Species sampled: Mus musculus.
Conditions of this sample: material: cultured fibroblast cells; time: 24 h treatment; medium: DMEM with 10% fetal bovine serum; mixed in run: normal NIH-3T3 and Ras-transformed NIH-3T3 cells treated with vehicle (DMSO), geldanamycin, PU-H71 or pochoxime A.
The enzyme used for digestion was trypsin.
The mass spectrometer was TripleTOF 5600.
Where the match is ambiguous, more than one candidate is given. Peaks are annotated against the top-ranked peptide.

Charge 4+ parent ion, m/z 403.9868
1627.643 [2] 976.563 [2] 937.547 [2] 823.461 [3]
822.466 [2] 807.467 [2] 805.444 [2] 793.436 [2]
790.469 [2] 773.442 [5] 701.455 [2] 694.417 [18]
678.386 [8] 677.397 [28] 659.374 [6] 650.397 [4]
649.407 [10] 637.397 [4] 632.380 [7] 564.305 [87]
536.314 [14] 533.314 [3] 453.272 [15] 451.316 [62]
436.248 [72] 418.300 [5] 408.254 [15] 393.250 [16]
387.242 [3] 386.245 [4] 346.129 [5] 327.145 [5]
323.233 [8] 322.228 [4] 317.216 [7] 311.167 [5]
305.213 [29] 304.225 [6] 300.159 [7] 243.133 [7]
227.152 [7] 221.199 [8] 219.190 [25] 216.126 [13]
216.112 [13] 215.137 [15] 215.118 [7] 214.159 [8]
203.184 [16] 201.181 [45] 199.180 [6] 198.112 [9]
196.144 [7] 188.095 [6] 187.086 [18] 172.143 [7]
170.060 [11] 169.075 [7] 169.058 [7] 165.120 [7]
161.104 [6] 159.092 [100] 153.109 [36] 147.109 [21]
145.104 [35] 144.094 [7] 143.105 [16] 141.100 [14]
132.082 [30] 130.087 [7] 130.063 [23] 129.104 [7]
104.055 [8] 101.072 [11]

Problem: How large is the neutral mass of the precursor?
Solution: The neutral mass is 1611.918 Da, from (m/z − 1.00728) × 4.

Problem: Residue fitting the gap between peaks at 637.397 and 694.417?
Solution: Observed 57.020, residue mass 57.021, matched to glycine (G).

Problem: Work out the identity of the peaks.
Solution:
W immonium 159.092
b2+ 564.305
b1+ 436.248
y1+ 451.316
whole tag 305.213
b3+ 677.397
y3+ 694.417
internal-LE-CO 215.137
a1+ 408.254
a2+ 536.314
Q immonium 101.072
a3+ 649.407
M immonium 104.055
internal-LE 243.133
b3-H2O+ 659.374
b4-NH3+ 773.442
y2+ 637.397
y4+ 823.461
y4-H2O+ 805.444
b6+ 976.563
b4+ 790.469

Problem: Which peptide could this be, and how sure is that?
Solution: (itraq8)-MQILEGWK(itraq8)
Confidence: high

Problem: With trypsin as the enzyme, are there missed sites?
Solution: None.

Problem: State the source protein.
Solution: NAD(P)H dehydrogenase [quinone] 1 (Nqo1, Q64669), residues 202 to 209.